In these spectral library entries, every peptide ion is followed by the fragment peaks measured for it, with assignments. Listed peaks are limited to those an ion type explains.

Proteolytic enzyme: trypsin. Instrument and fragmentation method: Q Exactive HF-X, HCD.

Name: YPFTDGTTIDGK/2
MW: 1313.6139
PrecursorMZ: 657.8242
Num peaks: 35
120.083 512 imm F
129.104 348 y1-H2O
130.088 89 y1-NH3
136.077 879 imm Y
147.115 197 y1
186.126 110 y2-H2O
187.110 53 y2-NH3
204.137 759 y2
217.136 569 PF-CO internal
221.132 91 FT-CO internal
233.131 677 a2
245.131 389 PF internal
249.127 73 FT internal
261.127 525 b2
319.165 363 y3
346.181 141 PFT internal
408.197 129 b3
432.252 134 y4
461.209 132 PFTD internal
509.245 68 b4
518.756 51 y10-H2O(2+)
533.301 125 y5
567.284 340 y11-H2O(2+)
576.290 999 y11(2+)
624.273 86 b5
634.349 73 y6
648.818 89 parent-H2O(2+)
691.370 368 y7
806.398 409 y8
889.438 95 y9-H2O
907.448 903 y9
1036.508 101 y10-H2O
1054.518 769 y10
1111.512 90 b10
1151.572 172 y11
Conf.: high, 99%